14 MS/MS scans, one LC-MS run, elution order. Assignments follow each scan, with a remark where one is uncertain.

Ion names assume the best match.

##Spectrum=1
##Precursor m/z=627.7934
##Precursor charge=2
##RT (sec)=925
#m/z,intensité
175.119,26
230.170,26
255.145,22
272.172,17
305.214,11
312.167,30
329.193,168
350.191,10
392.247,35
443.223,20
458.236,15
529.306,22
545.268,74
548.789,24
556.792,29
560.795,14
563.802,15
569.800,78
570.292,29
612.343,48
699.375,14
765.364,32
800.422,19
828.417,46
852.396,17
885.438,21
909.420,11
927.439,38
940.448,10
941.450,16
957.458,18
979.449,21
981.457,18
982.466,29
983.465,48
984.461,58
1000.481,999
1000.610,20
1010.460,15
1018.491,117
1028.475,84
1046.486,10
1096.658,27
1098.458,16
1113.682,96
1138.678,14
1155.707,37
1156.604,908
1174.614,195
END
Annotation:
- y1 +R, 175.12
- y2 +P, 272.17
- y3 +G, 329.19
- y4 +E, 458.24
- y5 +S, 545.27
- b1 +(+304.21)-S, 392.25
- b2 +H, 529.31
- y2-NH3, 255.15
- y3-NH3, 312.17
- y7-H3PO4, 765.36
- b3-H3PO4, 612.34
- b4-H3PO4, 699.38
- b4-H3PO4++, 350.19
- b5-H3PO4, 828.42
- b6-H3PO4, 885.44
- b6-H3PO4++, 443.22
- cleaved tag, 305.21
Peptide call: (+304.21)-SHT(+79.97)SEGPR
Posterior probability: 98%
Not ruled out: n/a
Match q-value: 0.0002; Species: Mus musculus; Residues the ladder does not order: none

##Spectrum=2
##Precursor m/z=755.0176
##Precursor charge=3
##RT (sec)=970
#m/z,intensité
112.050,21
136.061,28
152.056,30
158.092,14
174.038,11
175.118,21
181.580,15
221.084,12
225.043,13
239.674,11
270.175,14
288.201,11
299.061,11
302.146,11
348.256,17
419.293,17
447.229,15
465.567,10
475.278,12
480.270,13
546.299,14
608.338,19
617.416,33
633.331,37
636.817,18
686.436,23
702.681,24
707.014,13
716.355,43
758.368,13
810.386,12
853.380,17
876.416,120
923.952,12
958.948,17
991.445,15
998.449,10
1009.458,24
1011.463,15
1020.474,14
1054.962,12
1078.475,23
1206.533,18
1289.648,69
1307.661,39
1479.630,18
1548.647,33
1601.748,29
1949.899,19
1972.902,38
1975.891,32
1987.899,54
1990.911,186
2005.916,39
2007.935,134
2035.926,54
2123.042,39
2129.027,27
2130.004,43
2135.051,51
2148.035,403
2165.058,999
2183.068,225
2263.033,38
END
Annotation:
- y1 +R, 175.12
- y4 +QSG, 447.23
- y5 +V, 546.30
- y6 +S, 633.33
- y8 +NE, 876.42
- y9 +D, 991.45
- y10 +S, 1078.48
- y11 +Q, 1206.53
- y14 +GSE, 1479.63
- b2 +(+304.21)-RR, 617.42
- y1-NH3, 158.09
- y3-NH3, 302.15
- y15-H3PO4, 1548.65
- b3-H3PO4, 686.44
- b6-H3PO4++, 480.27
- b9-H3PO4, 1289.65
- b12-H3PO4++, 810.39
- b14-H3PO4++, 923.95
- p, 2263.03
Peptide call: (+304.21)-RRS(+79.97)GSEQSDNESVQSGR
Posterior probability: 85%
Not ruled out: (+304.21)-RRSGS(+79.97)EQSDNESVQSGR, 15%
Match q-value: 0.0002; Species: Mus musculus; Residues the ladder does not order: R1-R2, G4-E6, N10-E11, Q14-G16

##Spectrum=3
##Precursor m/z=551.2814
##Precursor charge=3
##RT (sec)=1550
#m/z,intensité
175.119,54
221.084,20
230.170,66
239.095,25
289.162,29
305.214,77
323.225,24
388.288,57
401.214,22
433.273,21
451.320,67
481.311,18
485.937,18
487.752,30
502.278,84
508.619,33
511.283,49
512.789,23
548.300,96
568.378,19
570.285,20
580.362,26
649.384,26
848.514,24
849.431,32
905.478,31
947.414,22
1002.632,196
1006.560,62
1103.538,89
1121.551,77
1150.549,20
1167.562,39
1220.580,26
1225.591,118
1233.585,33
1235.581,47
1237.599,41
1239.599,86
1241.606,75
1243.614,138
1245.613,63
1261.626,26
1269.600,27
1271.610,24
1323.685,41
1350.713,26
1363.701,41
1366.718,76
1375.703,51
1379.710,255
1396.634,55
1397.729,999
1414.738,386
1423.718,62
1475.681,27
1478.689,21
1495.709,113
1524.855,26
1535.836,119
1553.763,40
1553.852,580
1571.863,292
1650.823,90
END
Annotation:
- y1 +K(+304.21), 451.32
- y2 +E, 580.36
- b1 +(+304.21)-Q, 433.27
- b2 +D, 548.30
- b5 +SNR, 905.48
- y3-H3PO4, 649.38
- y6-H3PO4, 1006.56
- b6-H3PO4++, 487.75
- b7-H3PO4, 1103.54
- cleaved tag, 305.21
Peptide call: (+304.21)-QDSNRS(+79.97)EK(+304.21)
Posterior probability: 85%
Not ruled out: (+304.21)-QDS(+79.97)NRSEK(+304.21), 5%
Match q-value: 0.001; Species: Mus musculus; Residues the ladder does not order: S3-R5

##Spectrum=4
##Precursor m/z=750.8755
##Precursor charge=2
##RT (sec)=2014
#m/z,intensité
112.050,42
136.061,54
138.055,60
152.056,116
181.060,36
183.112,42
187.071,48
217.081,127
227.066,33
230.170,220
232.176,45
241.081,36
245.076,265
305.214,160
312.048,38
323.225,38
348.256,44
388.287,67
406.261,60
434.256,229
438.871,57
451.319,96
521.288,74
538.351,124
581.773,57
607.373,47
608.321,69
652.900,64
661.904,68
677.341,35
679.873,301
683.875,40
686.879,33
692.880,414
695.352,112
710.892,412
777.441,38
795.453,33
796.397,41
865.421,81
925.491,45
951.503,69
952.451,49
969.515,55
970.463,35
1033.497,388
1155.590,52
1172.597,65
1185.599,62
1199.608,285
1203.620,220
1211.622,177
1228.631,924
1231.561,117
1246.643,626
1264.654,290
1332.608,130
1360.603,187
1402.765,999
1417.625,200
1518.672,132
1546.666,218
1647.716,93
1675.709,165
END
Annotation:
- y1 +K(+304.21), 451.32
- y2 +S, 538.35
- b1 +(+304.21)-E, 434.26
- b2 +S, 521.29
- b3 +S, 608.32
- b4 +S, 695.35
- b5 +T, 796.40
- y3-H3PO4, 607.37
- y5-H3PO4, 795.45
- y7-H3PO4, 969.52
- b4-H2O, 677.34
- b6-H3PO4, 865.42
- b7-H3PO4, 952.45
- a1, 406.26
- cleaved tag, 305.21
Peptide call: (+304.21)-ESSSTS(+79.97)SK(+304.21)
Posterior probability: 90%
Not ruled out: n/a
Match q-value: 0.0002; Species: Mus musculus; Residues the ladder does not order: none

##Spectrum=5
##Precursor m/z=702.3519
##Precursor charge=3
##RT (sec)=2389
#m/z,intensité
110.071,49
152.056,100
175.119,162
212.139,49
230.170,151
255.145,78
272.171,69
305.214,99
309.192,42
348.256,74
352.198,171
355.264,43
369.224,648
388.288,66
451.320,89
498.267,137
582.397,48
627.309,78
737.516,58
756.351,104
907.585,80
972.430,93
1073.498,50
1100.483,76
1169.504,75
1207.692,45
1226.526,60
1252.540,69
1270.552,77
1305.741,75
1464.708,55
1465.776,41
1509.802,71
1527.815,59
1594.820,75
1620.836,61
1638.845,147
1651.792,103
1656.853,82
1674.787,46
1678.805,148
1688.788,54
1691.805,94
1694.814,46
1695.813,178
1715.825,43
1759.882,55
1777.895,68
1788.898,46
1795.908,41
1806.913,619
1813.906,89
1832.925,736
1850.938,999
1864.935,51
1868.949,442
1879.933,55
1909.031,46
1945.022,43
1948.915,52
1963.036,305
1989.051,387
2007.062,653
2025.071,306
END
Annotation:
- y1 +R, 175.12
- y2 +P, 272.17
- y3 +P, 369.22
- y4 +E, 498.27
- y5 +E, 627.31
- y6 +E, 756.35
- y8 +SE, 972.43
- y9 +Q, 1100.48
- b1 +(+304.21)-K(+304.21), 737.52
- y2-NH3, 255.15
- y3-NH3, 352.20
- y10-H3PO4, 1169.50
- y11-H3PO4, 1270.55
- b3-H3PO4, 907.59
- b8-H3PO4, 1509.80
- b9-H3PO4, 1638.85
- cleaved tag, 305.21
Peptide call: (+304.21)-K(+304.21)TS(+79.97)QSEEEEPPR
Posterior probability: 95%
Not ruled out: n/a
Species: Mus musculus; Residues the ladder does not order: T2-S3, S5-E6

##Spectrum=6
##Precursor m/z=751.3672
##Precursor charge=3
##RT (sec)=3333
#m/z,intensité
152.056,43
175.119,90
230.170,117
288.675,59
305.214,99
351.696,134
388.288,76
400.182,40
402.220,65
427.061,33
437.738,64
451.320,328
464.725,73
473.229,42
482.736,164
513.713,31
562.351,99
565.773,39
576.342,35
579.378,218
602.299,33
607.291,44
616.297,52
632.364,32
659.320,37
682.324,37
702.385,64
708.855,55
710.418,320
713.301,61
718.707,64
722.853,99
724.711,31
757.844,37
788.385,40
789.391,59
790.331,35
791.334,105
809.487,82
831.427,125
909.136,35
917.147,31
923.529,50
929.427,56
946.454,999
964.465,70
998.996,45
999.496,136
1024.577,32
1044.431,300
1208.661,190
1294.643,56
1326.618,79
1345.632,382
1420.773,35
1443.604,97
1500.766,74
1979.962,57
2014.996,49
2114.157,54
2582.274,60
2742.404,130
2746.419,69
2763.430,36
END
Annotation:
- y1 +K(+304.21), 451.32
- y2 +Q, 579.38
- y3 +M, 710.42
- y4 +V, 809.49
- y5 +N, 923.53
- y6 +T, 1024.58
- y8 +PS, 1208.66
- b2 +(+304.21)-RD, 576.34
- b2++, 288.68
- b6, 1044.43
- b10, 1443.60
- y2-NH3, 562.35
- b4-H3PO4, 702.39
- b4-H3PO4++, 351.70
- b5-H3PO4, 831.43
- b6-H3PO4, 946.45
- b6-H2O++, 513.71
- b8-H3PO4++, 565.77
- b9-H3PO4++, 616.30
- b10-H3PO4, 1345.63
- b10-H2O++, 713.30
- b11-H3PO4++, 722.85
- p-H3PO4+++, 718.71
- PSTN internal, 400.18
- cleaved tag, 305.21
Peptide call: (+304.21)-RDGS(+79.97)EDPSTNVMQK(+304.21)
Posterior probability: 99%
Not ruled out: n/a
Species: Mus musculus; Residues the ladder does not order: R1-D2, G3-D6, P7-S8

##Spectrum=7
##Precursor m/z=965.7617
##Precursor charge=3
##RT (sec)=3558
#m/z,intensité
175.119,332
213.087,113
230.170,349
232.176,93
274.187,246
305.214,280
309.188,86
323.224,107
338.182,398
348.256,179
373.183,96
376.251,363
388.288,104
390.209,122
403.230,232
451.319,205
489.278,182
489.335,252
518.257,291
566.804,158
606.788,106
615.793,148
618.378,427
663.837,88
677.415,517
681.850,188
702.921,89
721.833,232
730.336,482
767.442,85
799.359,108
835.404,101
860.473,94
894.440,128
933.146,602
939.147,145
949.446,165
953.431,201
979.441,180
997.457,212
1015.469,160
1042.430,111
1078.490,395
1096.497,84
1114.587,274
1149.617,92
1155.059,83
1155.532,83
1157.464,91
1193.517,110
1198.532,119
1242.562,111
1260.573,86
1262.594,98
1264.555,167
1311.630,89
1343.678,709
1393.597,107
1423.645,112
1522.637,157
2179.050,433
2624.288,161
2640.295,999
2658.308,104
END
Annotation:
- y1 +R, 175.12
- y2 +V, 274.19
- y3 +E, 403.23
- y4 +D, 518.26
- y6 +PD, 730.34
- b8++, 615.79
- b10++ +PD, 721.83
- b15++, 949.45
- y7-H3PO4, 799.36
- y9-H3PO4, 997.46
- y11-H3PO4, 1155.53
- y12-H3PO4, 1242.56
- b3-H3PO4++, 309.19
- b8-H3PO4++, 566.80
- b8-H2O++, 606.79
- cleaved tag, 305.21
Peptide call: (+304.21)-S(+79.97)RSLSNSNPDISGTPTS(+79.97)PDDEVR
Posterior probability: 30%
Not ruled out: (+304.21)-SRS(+79.97)LSNSNPDISGTPTS(+79.97)PDDEVR, 25%; (+304.21)-SRS(+79.97)LSNSNPDISGT(+79.97)PTSPDDEVR, 15%; (+304.21)-S(+79.97)RSLSNSNPDISGT(+79.97)PTSPDDEVR, 10%; none of these, 20%

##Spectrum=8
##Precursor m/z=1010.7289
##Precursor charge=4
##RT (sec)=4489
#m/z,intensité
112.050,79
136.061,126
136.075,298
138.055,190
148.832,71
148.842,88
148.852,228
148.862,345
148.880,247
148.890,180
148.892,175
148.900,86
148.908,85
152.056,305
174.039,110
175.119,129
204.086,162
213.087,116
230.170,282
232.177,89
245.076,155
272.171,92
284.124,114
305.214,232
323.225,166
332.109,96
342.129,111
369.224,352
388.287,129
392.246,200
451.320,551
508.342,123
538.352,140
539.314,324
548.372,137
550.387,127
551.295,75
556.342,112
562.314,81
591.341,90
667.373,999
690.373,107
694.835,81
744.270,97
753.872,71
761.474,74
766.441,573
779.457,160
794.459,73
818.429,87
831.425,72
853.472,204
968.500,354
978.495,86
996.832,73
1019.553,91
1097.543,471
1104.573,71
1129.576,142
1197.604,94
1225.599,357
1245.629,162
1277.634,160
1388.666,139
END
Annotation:
- y1 +K(+304.21), 451.32
- y2 +S, 538.35
- b1 +(+304.21)-S, 392.25
- b2 +F, 539.31
- b3 +Q, 667.37
- b4 +V, 766.44
- b5 +S, 853.47
- b6 +D, 968.50
- b7 +E, 1097.54
- b8 +Q, 1225.60
- b9 +Y, 1388.67
- y18-H3PO4++, 1277.63
- a8, 1197.60
- PD internal, 213.09
- DE internal, 245.08
- PDA internal, 284.12
- SDE internal, 332.11
- imm(Y), 136.08
- cleaved tag, 305.21
Peptide call: (+304.21)-SFQVSDEQYPDATDEDLTS(+79.97)HM(+15.99)K(+304.21)SGESK(+304.21)
Posterior probability: 30%
Not ruled out: (+304.21)-SFQVSDEQYPDATDEDLTSHM(+15.99)K(+304.21)S(+79.97)GESK(+304.21), 25%; (+304.21)-SFQVSDEQYPDAT(+79.97)DEDLTSHM(+15.99)K(+304.21)SGESK(+304.21), 20%; (+304.21)-SFQVSDEQYPDATDEDLT(+79.97)SHM(+15.99)K(+304.21)SGESK(+304.21), 15%
Species: Mus musculus

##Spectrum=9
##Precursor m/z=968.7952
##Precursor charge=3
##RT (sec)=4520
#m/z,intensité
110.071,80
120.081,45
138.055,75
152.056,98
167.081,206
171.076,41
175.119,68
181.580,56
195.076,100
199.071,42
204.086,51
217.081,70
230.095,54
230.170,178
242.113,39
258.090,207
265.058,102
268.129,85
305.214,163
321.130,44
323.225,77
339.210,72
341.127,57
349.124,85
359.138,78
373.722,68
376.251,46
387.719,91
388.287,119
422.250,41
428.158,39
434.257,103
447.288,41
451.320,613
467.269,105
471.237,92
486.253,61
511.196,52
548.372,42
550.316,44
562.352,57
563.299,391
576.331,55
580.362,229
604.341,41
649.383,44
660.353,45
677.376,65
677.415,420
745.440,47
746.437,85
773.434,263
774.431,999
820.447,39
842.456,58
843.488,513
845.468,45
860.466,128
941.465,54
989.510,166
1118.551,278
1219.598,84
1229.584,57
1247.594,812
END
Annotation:
- y1 +K(+304.21), 451.32
- y2 +E, 580.36
- y3 +P, 677.42
- y3++, 339.21
- y5 +PS(+79.97), 941.47
- y5++, 471.24
- b1 +(+304.21)-E, 434.26
- b2 +E, 563.30
- b3 +P, 660.35
- b4 +L, 773.43
- b5 +S, 860.47
- b6 +E, 989.51
- b7 +E, 1118.55
- b8 +E, 1247.59
- y2-H2O, 562.35
- y4-H3PO4, 746.44
- y4-H3PO4++, 373.72
- y5-H3PO4, 843.49
- y5-H3PO4++, 422.25
- b5-H2O, 842.46
- b8-H2O, 1229.58
- a4, 745.44
- a8, 1219.60
- SE-H2O internal, 199.07
- SE internal, 217.08
- PC(+57.02)-CO internal, 230.10
- PC(+57.02) internal, 258.09
- PS(+79.97) internal, 265.06
- PC(+57.02)T-H2O internal, 341.13
- PC(+57.02)T internal, 359.14
- cleaved tag, 305.21
Peptide call: (+304.21)-EEPLSEEEPC(+57.02)TSTAVPS(+79.97)PEK(+304.21)
Posterior probability: 99%
Not ruled out: n/a
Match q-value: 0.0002; Species: Mus musculus; Residues the ladder does not order: P9-V15, P16-S17

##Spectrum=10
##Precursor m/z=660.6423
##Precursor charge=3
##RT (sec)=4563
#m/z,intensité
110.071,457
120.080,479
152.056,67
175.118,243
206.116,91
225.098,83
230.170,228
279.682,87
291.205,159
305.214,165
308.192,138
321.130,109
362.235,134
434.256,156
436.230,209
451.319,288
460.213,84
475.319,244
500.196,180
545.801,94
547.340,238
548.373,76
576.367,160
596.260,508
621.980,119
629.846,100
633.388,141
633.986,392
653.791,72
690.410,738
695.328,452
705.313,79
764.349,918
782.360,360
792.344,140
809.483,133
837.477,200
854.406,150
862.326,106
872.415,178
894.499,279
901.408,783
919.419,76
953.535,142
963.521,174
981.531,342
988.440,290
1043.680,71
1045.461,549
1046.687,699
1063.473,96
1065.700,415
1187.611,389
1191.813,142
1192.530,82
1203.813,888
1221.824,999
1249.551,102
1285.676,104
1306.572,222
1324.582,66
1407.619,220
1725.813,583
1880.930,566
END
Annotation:
- y1 +R, 175.12
- y4 +GGF, 436.23
- y5 +C(+57.02), 596.26
- y6 +V, 695.33
- y7 +S(+79.97), 862.33
- y8++ +H, 500.20
- b1 +(+304.21)-G, 362.24
- b2 +L, 475.32
- b3 +T, 576.37
- b4 +G, 633.39
- b5 +G, 690.41
- b6 +F, 837.48
- b7 +G, 894.50
- b8 +S, 981.53
- y7-H3PO4, 764.35
- y8-H3PO4, 901.41
- y9-H3PO4, 988.44
- y10-H3PO4, 1045.46
- y11-H3PO4, 1192.53
- y12-H3PO4, 1249.55
- y13-H3PO4, 1306.57
- y13-H3PO4++, 653.79
- y14-H3PO4, 1407.62
- b8-H2O, 963.52
- b10-H3PO4, 1187.61
- b15-H3PO4++, 854.41
- a3, 548.37
- a6, 809.48
- a8, 953.54
- SH internal, 225.10
- imm(H), 110.07
- imm(F), 120.08
- cleaved tag, 305.21
Peptide call: (+304.21)-GLTGGFGSHS(+79.97)VC(+57.02)GGFR
Posterior probability: 98%
Not ruled out: n/a
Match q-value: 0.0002; Residues the ladder does not order: G13-F15

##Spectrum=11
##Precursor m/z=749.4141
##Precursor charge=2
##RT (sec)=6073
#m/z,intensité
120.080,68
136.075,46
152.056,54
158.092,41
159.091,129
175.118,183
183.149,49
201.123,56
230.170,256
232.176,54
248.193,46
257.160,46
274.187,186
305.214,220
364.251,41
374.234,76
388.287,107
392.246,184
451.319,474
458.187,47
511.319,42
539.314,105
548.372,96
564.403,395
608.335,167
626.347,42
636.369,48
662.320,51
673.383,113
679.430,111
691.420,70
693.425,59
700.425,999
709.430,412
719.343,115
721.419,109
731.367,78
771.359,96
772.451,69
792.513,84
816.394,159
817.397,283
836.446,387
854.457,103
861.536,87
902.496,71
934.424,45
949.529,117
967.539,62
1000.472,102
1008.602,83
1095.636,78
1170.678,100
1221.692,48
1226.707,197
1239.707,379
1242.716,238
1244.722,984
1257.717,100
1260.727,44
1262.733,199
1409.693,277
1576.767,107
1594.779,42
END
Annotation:
- y1 +K(+304.21), 451.32
- y2 +I, 564.40
- y3 +D, 679.43
- y4 +L, 792.51
- b1 +(+304.21)-S, 392.25
- b2 +F, 539.31
- b5 +S(+79.97)LD, 934.42
- y5-H3PO4, 861.54
- y6-H3PO4, 1008.60
- b3-H3PO4, 608.34
- b4-H3PO4, 721.42
- b5-H3PO4, 836.45
- b6-H3PO4, 949.53
- a1, 364.25
- a2, 511.32
- p-H3PO4++, 700.43
- imm(F), 120.08
- cleaved tag, 305.21
Peptide call: (+304.21)-SFS(+79.97)LDIK(+304.21)
Posterior probability: 99%
Not ruled out: n/a
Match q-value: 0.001; Residues the ladder does not order: none

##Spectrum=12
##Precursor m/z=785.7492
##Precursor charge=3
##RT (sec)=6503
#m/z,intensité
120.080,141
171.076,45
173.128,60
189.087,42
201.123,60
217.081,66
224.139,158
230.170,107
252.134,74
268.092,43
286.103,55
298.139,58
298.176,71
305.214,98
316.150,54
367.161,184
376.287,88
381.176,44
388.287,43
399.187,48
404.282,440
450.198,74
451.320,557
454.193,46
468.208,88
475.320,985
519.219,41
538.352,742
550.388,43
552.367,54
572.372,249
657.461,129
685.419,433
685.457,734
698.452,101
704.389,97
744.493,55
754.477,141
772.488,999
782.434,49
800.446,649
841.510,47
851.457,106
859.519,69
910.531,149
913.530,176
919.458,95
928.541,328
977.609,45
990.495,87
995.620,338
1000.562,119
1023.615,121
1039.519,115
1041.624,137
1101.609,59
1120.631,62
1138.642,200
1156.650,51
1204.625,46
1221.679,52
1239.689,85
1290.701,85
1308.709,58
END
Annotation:
- y1 +K(+304.21), 451.32
- y2 +S, 538.35
- y3 +F, 685.42
- y4 +D, 800.45
- y5 +L, 913.53
- y6 +S, 1000.56
- y7 +T, 1101.61
- b1 +(+304.21)-V, 404.28
- b2 +A, 475.32
- b3 +P, 572.37
- b4 +L, 685.46
- b5 +S, 772.49
- b6 +S, 859.52
- y4-H2O, 782.43
- b5-H2O, 754.48
- b6-H2O, 841.51
- b7-H3PO4, 928.54
- b8-H3PO4, 1041.62
- b9-H3PO4, 1156.65
- a1, 376.29
- a4, 657.46
- a5, 744.49
- TS-H2O internal, 171.08
- LS-CO internal, 173.13
- TS internal, 189.09
- LS internal, 201.12
- DT internal, 217.08
- SLD-H2O internal, 298.14
- PLS internal, 298.18
- SLD internal, 316.15
- imm(F), 120.08
- cleaved tag, 305.21
Peptide call: (+304.21)-VAPLSSS(+79.97)LDTSLDFSK(+304.21)
Posterior probability: 95%
Not ruled out: n/a
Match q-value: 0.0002; Species: Mus musculus; Residues the ladder does not order: S7-D9

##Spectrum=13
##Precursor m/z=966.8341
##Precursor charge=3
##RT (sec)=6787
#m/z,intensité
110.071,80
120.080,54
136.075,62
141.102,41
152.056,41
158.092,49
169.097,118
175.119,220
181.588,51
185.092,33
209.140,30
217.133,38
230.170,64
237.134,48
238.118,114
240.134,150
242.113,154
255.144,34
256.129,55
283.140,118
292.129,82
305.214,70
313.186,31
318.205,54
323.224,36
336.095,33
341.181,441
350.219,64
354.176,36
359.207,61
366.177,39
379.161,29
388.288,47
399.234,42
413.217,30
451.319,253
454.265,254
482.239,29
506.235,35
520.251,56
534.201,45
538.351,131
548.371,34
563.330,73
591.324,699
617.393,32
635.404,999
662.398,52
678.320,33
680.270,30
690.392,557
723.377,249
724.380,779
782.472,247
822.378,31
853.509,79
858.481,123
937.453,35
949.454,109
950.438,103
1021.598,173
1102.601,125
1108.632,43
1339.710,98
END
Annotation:
- y1 +K(+304.21), 451.32
- y2 +S, 538.35
- y3 +P, 635.40
- y3++, 318.21
- y4 +F, 782.47
- y5 +A, 853.51
- y7 +PA, 1021.60
- y8 +S, 1108.63
- b2 +(+42.01)-AQ, 242.11
- b3 +V, 341.18
- b4 +L, 454.27
- b5 +H, 591.32
- b6 +V, 690.39
- b8 +PA, 858.48
- b10 +PF, 1102.60
- y3-H2O, 617.39
- b13-H3PO4, 1339.71
- a3, 313.19
- a5, 563.33
- a6, 662.40
- PA-CO internal, 141.10
- PA internal, 169.10
- SP internal, 185.09
- HV-CO internal, 209.14
- HV internal, 237.13
- ASP-H2O internal, 238.12
- PAA internal, 240.13
- ASP internal, 256.13
- PGQ internal, 283.14
- PGT(+79.97) internal, 336.10
- VLH internal, 350.22
- PGQA internal, 354.18
- PAPF internal, 413.22
- imm(H), 110.07
- imm(F), 120.08
- cleaved tag, 305.21
Peptide call: (+42.01)-AQVLHVPAPFPGT(+79.97)PGQASPAAFPSK(+304.21)
Posterior probability: 85%
Not ruled out: (+42.01)-AQVLHVPAPFPGTPGQAS(+79.97)PAAFPSK(+304.21), 15%
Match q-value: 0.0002; Species: Mus musculus; Residues the ladder does not order: A1-Q2, P7-A8, P9-F10, P11-A17, P19-A20

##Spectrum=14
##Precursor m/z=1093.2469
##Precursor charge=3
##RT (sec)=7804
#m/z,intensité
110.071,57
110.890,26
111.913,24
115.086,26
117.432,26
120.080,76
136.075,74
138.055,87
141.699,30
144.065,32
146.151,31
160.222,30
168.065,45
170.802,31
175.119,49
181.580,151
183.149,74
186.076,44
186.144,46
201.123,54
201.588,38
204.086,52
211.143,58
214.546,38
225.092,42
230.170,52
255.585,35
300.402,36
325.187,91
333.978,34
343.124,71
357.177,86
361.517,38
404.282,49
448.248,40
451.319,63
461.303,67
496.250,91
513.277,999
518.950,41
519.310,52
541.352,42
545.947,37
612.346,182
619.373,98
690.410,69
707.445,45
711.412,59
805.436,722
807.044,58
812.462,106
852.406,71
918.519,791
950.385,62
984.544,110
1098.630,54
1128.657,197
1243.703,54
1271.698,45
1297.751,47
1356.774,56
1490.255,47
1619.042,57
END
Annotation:
- y1 +R, 175.12
- y5, 513.28
- y6 +V, 612.35
- y7 +V, 711.41
- y8 +T, 812.46
- y10 +TA, 984.54
- y13 +SLL, 1297.75
- b1 +(+304.21)-V, 404.28
- b2 +G, 461.30
- b4 +SA, 619.37
- b5 +A, 690.41
- b6 +D, 805.44
- b7 +I, 918.52
- b9 +PI, 1128.66
- y5-NH3, 496.25
- IP-CO internal, 183.15
- LS internal, 201.12
- IP internal, 211.14
- PIN internal, 325.19
Peptide call: (+304.21)-VGSAADIPINIS(+79.97)ETDLSLLTATVVPPSGR
Posterior probability: 55%
Not ruled out: (+304.21)-VGSAADIPINISET(+79.97)DLSLLTATVVPPSGR, 35%; (+304.21)-VGSAADIPINISETDLS(+79.97)LLTATVVPPSGR, 5%
Species: Mus musculus

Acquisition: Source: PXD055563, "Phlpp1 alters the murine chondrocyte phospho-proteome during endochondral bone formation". Taxon: Mus musculus. Experimental condition: material: chondrocytes; extract: phosphopeptide enriched (Fe-NTA); fraction: 03. The proteins had been digested by trypsin. Acquisition instrument: Orbitrap Fusion Lumos.